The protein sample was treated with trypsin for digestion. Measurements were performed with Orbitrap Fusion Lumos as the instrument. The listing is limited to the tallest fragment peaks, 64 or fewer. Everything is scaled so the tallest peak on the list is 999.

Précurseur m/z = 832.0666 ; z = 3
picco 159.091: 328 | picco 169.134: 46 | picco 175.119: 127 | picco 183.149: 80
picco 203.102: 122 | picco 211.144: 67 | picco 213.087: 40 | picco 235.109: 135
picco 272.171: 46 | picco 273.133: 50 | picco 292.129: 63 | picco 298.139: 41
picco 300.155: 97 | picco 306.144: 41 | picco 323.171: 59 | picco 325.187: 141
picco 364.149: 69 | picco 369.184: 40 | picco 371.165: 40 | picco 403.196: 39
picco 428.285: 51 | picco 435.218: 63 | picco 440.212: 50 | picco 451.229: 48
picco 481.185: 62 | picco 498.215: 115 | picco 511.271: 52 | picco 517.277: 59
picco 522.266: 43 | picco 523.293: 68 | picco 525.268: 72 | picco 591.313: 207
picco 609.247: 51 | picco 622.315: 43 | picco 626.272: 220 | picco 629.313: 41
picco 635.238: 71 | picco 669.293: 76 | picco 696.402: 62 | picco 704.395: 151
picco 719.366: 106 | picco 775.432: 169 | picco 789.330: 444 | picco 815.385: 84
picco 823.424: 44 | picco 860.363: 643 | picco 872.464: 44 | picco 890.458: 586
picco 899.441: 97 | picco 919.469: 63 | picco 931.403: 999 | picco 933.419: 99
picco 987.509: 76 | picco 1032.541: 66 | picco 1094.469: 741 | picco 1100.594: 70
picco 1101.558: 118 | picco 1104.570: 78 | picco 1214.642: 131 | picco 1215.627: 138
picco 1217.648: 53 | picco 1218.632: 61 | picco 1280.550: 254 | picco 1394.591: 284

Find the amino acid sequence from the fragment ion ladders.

For precursor m/z 832.0666 and charge 3+: neutral mass 2493.178 Da.

y series, read from the C-terminus, starting from water plus a proton (19.018):
y1 175.119: +156.101 = R
y3 498.215: +323.096 = a mass that would fit C(+57.02) + Y
y4 626.272: +128.057 = Q
y5 789.330: +163.058 = Y
y6 860.363: +71.033 = A
y7 931.403: +71.040 = A
y8 1094.469: +163.066 = Y
y9 1280.550: +186.081 = W
y10 1394.591: +114.041 = N
Subtract the last y ion from the whole peptide (MH+): 1099.59 = an unresolved gap

Starting from a proton (1.007), the b series reads from the N-terminus:
b 591.313: +590.306 = an unresolved gap
b 704.395: +113.082 = L/I
b 775.432: +71.037 = A
b 890.458: +115.026 = D
b 987.509: +97.051 = P
b 1100.594: +113.085 = L/I
b 1214.642: +114.048 = N

These steps get as far as <590.306>LADPLNWYAAYQ<323.096>R, leaving the gaps open. L stands for leucine or isoleucine, which have the same mass.

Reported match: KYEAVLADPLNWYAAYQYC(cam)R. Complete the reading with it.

Gap 590.306 -> KYEAV (590.306)
Gap 323.096 -> YC(cam) (323.094)
Whole peptide: calculated 2493.179 Da, measured 2493.178.

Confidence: 99%
What each peak is:
175.119	y1
498.215	y3
626.272	y4
789.330	y5
860.363	y6
931.403	y7
1094.469	y8
1280.550	y9
1394.591	y10
591.313	b5
704.395	b6
775.432	b7
890.458	b8
987.509	b9
1100.594	b10
1214.642	b11
481.185	y3-17
609.247	y4-17
403.196	b3-18
183.149	internal PL-28
211.144	internal PL
213.087	internal DP
235.109	internal YA
292.129	internal YQ
300.155	internal EAV
306.144	internal YAA
325.187	internal PLN
364.149	internal YEA
440.212	internal DPLN
159.091	Imm-W